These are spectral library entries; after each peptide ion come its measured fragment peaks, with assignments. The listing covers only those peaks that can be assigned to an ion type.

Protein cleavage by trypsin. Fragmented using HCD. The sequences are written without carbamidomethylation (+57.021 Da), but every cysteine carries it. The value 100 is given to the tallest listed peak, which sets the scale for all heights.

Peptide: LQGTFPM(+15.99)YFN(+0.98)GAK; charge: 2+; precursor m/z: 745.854
* 1249.556;22 "y11+"
* 1185.559;21 "y11-CH4SO+"
* 1091.486;11 "y9+"
* 1027.492;12 "y9-CH4SO+"
* 944.418;50 "y8+"
* 880.422;40 "y8-CH4SO+"
* 700.326;10 "y6+"
* 670.249;12 "int(PM(+15.99)YFN(+0.98))"
* 537.269;10 "y5+"
* 472.712;17 "y8++"
* 390.197;21 "y4+"
* 299.171;10 "b3+"
* 275.171;12 "y3+"
* 242.149;40 "b2+"
* 225.123;18 "b2-NH3+"
* 201.124;10 "y2-NH3+"
* 147.113;20 "y1+"
* 136.076;100 "Imm-Y"
* 130.086;8 "y1-NH3+"
* 129.102;29 "y1-H2O+"
* 120.081;30 "Imm-F"
Est. probability: 0.95